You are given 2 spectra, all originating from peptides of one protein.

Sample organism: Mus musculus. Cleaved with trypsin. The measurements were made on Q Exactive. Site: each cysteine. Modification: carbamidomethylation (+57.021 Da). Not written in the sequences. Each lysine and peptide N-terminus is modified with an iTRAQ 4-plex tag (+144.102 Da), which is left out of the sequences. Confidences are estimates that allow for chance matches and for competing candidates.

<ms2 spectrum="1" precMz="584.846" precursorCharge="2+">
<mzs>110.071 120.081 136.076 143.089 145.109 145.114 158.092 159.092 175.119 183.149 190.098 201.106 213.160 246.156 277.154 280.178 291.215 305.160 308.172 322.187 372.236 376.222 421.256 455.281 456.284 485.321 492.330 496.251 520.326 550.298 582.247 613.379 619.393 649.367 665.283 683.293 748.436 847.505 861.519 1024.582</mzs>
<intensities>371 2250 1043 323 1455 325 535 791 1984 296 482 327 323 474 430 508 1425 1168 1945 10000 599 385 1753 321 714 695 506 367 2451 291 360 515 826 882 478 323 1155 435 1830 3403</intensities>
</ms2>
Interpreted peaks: 175.119 [y1]; 322.187 [y2]; 550.298 [y4]; 649.367 [y5]; 748.436 [y6]; 861.519 [y7]; 308.172 [b1]; 421.256 [b2]; 520.326 [b3]; 619.393 [b4]; 847.505 [b6]; 158.092 [y1-NH3]; 305.160 [y2-NH3]; 280.178 [a1]; 492.330 [a3]; 213.160 [internal-LV]; 120.081 [immonium F]; 136.076 [immonium Y]; 145.109 [whole tag]
Peptide candidates:
- YLVVLN[+0.9840]FR, probability 0.99

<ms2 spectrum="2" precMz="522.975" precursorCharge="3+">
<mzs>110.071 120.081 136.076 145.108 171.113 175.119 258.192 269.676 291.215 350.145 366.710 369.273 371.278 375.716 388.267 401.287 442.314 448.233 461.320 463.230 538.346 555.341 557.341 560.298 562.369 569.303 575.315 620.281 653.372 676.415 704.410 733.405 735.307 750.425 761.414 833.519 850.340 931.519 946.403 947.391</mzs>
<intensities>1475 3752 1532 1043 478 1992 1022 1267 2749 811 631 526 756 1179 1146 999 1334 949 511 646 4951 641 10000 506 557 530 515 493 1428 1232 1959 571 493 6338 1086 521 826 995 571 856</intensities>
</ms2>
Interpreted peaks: 175.119 [y1]; 401.287 [y3]; 538.346 [y4]; 269.676 [y4^2]; 653.372 [y5]; 750.425 [y6]; 375.716 [y6^2]; 258.192 [b1]; 371.278 [b2]; 442.314 [b3]; 557.341 [b4]; 704.410 [b5]; 733.405 [y6-NH3]; 366.710 [y6-H2O^2]; 676.415 [a5]; 350.145 [internal-PDH]; 463.230 [internal-IPDH]; 110.071 [immonium H]; 120.081 [immonium F]; 145.108 [whole tag]
Peptide candidates:
- LLADFIPDHLLR, probability 0.99

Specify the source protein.
Amino acid transporter heavy chain SLC3A2 (Slc3a2, P10852).

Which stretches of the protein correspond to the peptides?
LLADFIPDHLLR (334-345), YLVVLNFR (456-463).

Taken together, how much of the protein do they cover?
4% (20 of 526 residues).